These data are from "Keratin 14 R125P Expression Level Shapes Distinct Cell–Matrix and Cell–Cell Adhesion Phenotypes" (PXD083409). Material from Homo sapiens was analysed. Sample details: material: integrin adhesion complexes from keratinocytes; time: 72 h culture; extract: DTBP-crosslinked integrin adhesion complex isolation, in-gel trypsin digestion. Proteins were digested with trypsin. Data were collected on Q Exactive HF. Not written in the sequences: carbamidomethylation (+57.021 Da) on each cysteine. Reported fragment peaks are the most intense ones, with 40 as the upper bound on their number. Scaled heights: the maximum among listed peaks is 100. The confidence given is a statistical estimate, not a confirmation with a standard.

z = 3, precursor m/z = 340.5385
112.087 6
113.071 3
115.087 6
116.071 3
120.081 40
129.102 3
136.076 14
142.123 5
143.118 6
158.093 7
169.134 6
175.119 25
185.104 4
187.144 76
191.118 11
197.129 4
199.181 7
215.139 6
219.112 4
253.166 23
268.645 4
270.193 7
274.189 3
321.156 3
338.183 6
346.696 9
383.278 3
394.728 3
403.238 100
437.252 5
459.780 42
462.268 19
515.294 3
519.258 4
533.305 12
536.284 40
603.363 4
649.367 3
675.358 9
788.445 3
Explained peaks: imm R-NH3 (112.087), imm Y (136.076), y1-NH3 (158.093), y1 (175.119), a2 (187.144), b2-H2O (197.129), b2 (215.139), y4 2+ (268.645), internal-IR (270.193), y2-NH3 (321.156), y2 (338.183), y5 2+ (346.696), internal-LIR (383.278), y6-NH3 2+ (394.728), y6 2+ (403.238), y7 2+ (459.780), y4-NH3 (519.258), y4 (536.284), y5-NH3 (675.358), y6-NH3 (788.445)
Suggested sequence: TLIRPTYR (near certain, 99%)
Molecular formula: C46H78N14O12 | Calculated mass: 1018.5924 Da | Explained intensity: 69% | Bonds covered: 6 of 7 | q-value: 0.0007 | Protein match: Collagen alpha-1(XXVI) chain (COL26A1, Q96A83) | Residues: 97-104 | Protein's organism: Homo sapiens